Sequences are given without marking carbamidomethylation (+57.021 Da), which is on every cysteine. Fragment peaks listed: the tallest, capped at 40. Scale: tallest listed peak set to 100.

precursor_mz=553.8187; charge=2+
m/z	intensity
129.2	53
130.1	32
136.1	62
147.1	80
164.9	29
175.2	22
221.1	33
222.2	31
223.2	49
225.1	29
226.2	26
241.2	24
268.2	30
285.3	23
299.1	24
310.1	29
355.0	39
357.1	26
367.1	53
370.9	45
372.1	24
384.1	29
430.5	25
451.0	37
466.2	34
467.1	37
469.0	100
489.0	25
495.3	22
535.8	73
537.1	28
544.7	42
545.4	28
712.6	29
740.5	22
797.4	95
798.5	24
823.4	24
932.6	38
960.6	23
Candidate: KRPTSAVGYK
Chance of being right: 0.99
Could also be: n/a
Mods: none
Calculated mass: 1105.6244 Da
Error: -1.4 ppm
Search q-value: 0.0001
Source protein: Kinesin-like protein KIF3C (KIF3C, O14782)
Protein positions: 676-685
Neutral mass: 1105.623 Da
Residues the ladder does not order: K1-A6
Fragment ions: {"136.1": "immonium Y", "147.1": "y1+", "268.2": "b2-NH3+", "310.1": "y2+", "367.1": "y3+", "370.9": "b7++", "466.2": "y4+", "544.7": "precursor-H2O++", "740.5": "b7+", "797.4": "b8+", "798.5": "b8+ 13C", "960.6": "b9+"}

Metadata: The sample is from Homo sapiens. Conditions of this sample: run type: fraction series; strain: HCCLM3; material: cultured cells; health: hepatocellular carcinoma; medium: DMEM with 10% fetal bovine serum; extract: whole-cell lysate tryptic peptides, high-pH reversed-phase fractionated; fraction: 5. Proteins were digested with trypsin. Mass spectrometer Q Exactive HF, fragmentation HCD. Fragment m/z values are accurate only to about 0.5.